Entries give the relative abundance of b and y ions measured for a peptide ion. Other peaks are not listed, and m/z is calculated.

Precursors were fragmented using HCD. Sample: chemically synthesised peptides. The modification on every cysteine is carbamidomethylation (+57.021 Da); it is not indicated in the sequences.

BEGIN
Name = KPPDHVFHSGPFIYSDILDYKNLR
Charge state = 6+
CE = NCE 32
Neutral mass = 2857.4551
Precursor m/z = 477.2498
(175.119 0.20) = y1
(226.155 0.07) = b2
(265.674 0.06) = y4^2
(288.150 0.04) = b5^2
(288.203 0.09) = y2
(347.206 0.48) = y5^2
(368.186 0.18) = b10^3
(400.537 0.08) = b11^3
(402.246 0.44) = y3
(404.719 0.28) = y6^2
(438.235 0.06) = b4
(449.560 0.03) = b12^3
(461.261 0.65) = y7^2
(479.748 0.12) = b8^2
(517.803 0.37) = y8^2
(523.264 0.11) = b9^2
(530.341 0.40) = y4
(551.775 0.73) = b10^2
(575.317 0.30) = y9^2
(586.314 0.04) = y14^3
(600.301 0.21) = b11^2
(618.833 0.62) = y10^2
(673.836 1.00) = b12^2
(693.404 0.57) = y5
(700.364 0.14) = y11^2
(730.378 0.23) = b13^2
(808.431 0.84) = y6
(821.430 0.08) = b7
(921.515 0.53) = y7
(958.489 0.08) = b8
(1034.599 0.05) = y8
END

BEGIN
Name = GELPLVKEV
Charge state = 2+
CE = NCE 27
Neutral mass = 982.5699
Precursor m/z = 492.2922
(118.086 0.03) = y1
(187.071 0.38) = b2
(247.129 0.01) = y2
(294.192 0.01) = y5^2
(300.155 0.16) = b3
(342.718 0.57) = y6^2
(375.224 0.15) = y3
(397.208 0.02) = b4
(399.260 0.19) = y7^2
(433.753 0.01) = b8^2
(474.292 0.08) = y4
(510.292 0.01) = b5
(587.376 0.07) = y5
(609.361 0.03) = b6
(684.429 1.00) = y6
(797.513 0.07) = y7
(866.498 0.05) = b8
END

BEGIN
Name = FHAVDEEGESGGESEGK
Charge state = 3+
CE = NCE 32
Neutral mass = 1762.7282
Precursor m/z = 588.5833
(147.113 0.49) = y1
(204.134 0.35) = y2
(285.135 0.39) = b2
(356.172 0.37) = b3
(375.667 0.21) = y8^2
(420.209 0.37) = y4
(455.240 0.20) = b4
(549.251 0.20) = y5
(570.267 0.43) = b5
(606.273 0.52) = y6
(663.294 0.84) = y7
(699.310 0.43) = b6
(750.326 1.00) = y8
(828.352 0.29) = b7
(885.374 0.38) = b8
(1014.416 0.17) = b9
END

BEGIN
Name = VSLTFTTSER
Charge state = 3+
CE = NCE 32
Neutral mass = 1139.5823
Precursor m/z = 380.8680
(175.119 0.84) = y1
(187.108 0.24) = b2
(300.192 0.05) = b3
(304.162 0.25) = y2
(391.194 0.28) = y3
(401.239 0.12) = b4
(492.241 1.00) = y4
(593.289 0.46) = y5
(740.357 0.18) = y6
(841.405 0.10) = y7
END

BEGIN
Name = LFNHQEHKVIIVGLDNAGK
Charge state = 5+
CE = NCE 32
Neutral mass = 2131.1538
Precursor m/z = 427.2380
(147.113 0.43) = y1
(195.111 0.03) = y4^2
(204.134 1.00) = y2
(261.160 0.19) = b2
(275.171 0.57) = y3
(389.214 0.47) = y4
(453.714 0.04) = b7^2
(504.241 0.55) = y5
(512.262 0.05) = b4
(517.762 0.34) = b8^2
(567.296 0.70) = b9^2
(617.325 0.04) = y6
(623.838 0.66) = b10^2
(640.320 0.13) = b5
(674.347 0.14) = y7
(680.380 0.15) = b11^2
(758.425 0.10) = b13^2
(769.363 0.13) = b6
(906.422 0.19) = b7
END